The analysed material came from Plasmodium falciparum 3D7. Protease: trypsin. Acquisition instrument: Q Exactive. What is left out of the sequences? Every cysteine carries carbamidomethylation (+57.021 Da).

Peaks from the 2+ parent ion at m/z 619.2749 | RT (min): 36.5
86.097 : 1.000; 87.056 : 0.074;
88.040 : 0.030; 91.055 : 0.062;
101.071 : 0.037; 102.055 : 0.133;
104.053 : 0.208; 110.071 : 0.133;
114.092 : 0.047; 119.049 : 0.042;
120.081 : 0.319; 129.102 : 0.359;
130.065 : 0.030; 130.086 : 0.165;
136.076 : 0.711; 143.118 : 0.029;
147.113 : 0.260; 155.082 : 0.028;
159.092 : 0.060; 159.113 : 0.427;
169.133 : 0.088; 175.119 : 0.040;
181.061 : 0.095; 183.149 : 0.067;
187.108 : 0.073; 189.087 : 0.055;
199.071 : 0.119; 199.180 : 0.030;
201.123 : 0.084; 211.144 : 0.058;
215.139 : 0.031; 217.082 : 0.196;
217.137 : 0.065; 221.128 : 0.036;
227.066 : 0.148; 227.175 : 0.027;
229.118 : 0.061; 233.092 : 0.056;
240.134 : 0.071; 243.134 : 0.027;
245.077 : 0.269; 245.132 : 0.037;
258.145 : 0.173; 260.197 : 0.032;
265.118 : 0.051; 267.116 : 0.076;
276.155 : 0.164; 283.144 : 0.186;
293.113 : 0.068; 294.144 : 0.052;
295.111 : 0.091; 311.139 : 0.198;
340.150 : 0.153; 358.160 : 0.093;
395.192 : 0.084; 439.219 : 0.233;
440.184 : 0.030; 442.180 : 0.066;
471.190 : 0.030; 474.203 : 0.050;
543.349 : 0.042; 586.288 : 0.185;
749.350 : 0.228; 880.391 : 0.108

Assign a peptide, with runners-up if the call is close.
EDLMYFYEK (99%)

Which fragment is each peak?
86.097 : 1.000 imm L/I; 87.056 : 0.074 unassigned;
88.040 : 0.030 imm D; 91.055 : 0.062 unassigned;
101.071 : 0.037 unassigned; 102.055 : 0.133 a1+;
104.053 : 0.208 imm M; 110.071 : 0.133 unassigned;
114.092 : 0.047 unassigned; 119.049 : 0.042 unassigned;
120.081 : 0.319 imm F; 129.102 : 0.359 y1-H2O+;
130.065 : 0.030 unassigned; 130.086 : 0.165 y1-NH3+;
136.076 : 0.711 imm Y; 143.118 : 0.029 unassigned;
147.113 : 0.260 y1+; 155.082 : 0.028 unassigned;
159.092 : 0.060 unassigned; 159.113 : 0.427 unassigned;
169.133 : 0.088 unassigned; 175.119 : 0.040 unassigned;
181.061 : 0.095 unassigned; 183.149 : 0.067 unassigned;
187.108 : 0.073 unassigned; 189.087 : 0.055 unassigned;
199.071 : 0.119 unassigned; 199.180 : 0.030 unassigned;
201.123 : 0.084 internal DL-CO; 211.144 : 0.058 unassigned;
215.139 : 0.031 unassigned; 217.082 : 0.196 a2+;
217.137 : 0.065 internal LM-CO; 221.128 : 0.036 unassigned;
227.066 : 0.148 b2-H2O+; 227.175 : 0.027 unassigned;
229.118 : 0.061 internal DL; 233.092 : 0.056 unassigned;
240.134 : 0.071 unassigned; 243.134 : 0.027 unassigned;
245.077 : 0.269 b2+; 245.132 : 0.037 internal LM;
258.145 : 0.173 y2-H2O+; 260.197 : 0.032 unassigned;
265.118 : 0.051 internal YE-CO; 267.116 : 0.076 internal MY-CO;
276.155 : 0.164 y2+; 283.144 : 0.186 internal YF-CO;
293.113 : 0.068 internal YE; 294.144 : 0.052 unassigned;
295.111 : 0.091 internal MY; 311.139 : 0.198 internal YF;
340.150 : 0.153 b3-H2O+; 358.160 : 0.093 b3+;
395.192 : 0.084 unassigned; 439.219 : 0.233 y3+;
440.184 : 0.030 internal FYE; 442.180 : 0.066 internal MYF;
471.190 : 0.030 b4-H2O+; 474.203 : 0.050 internal YFY;
543.349 : 0.042 unassigned; 586.288 : 0.185 y4+;
749.350 : 0.228 y5+; 880.391 : 0.108 y6+

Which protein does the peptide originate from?
DnaJ protein, putative (PF3D7_1473200, Q8IKA6), residues 295 to 303.

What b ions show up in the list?
b2 and b3.

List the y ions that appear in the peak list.
y1, y2, y3, y4, y5 and y6.

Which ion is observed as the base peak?
m/z 86.097 corresponds to imm L/I, i.e. the immonium ion of leucine or isoleucine.